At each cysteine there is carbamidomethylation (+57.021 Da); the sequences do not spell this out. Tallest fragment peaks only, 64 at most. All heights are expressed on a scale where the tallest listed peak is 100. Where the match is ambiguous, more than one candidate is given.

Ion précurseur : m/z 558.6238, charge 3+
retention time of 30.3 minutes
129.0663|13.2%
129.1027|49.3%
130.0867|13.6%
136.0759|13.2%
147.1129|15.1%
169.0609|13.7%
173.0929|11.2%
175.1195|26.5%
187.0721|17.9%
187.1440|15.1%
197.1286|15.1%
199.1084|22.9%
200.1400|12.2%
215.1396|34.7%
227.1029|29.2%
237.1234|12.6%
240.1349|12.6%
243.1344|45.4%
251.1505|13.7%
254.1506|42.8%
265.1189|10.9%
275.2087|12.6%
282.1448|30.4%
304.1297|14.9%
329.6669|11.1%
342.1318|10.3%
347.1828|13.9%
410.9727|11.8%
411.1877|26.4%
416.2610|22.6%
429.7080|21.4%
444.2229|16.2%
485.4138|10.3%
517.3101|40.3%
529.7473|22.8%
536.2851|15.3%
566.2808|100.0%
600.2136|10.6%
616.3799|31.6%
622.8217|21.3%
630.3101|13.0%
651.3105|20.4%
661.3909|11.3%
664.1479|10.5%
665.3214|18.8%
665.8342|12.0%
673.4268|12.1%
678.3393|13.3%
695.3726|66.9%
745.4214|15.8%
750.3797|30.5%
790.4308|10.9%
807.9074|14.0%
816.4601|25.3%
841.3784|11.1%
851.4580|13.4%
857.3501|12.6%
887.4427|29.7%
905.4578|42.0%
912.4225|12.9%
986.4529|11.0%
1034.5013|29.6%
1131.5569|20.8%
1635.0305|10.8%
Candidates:
  RSREEAEAEVTALGR (prob. 99%)
Calculated monoisotopic mass: 1672.8493 Da; Mass error: +0.2 ppm; Bond coverage: 8 of 14; Taxon: Dicentrarchus labrax; Residues whose order the peaks leave open: R1-E5, A6-E7, L13-G14
Peaks accounted for:
- y1, 175.1195
- y4, 416.2610
- y5, 517.3101
- y6, 616.3799
- y7, 745.4214
- y8, 816.4601
- b5++, 329.6669
- b7++, 429.7080
- b9++, 529.7473
- b12++, 665.3214
- b14++, 750.3797
- b7-NH3, 841.3784
- b8-NH3, 912.4225

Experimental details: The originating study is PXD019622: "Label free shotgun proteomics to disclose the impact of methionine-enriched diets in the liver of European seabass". The sample comes from Dicentrarchus labrax. Sample details: material: liver; time: 85 days of feeding. The protease used was trypsin. Acquisition was done on Q Exactive.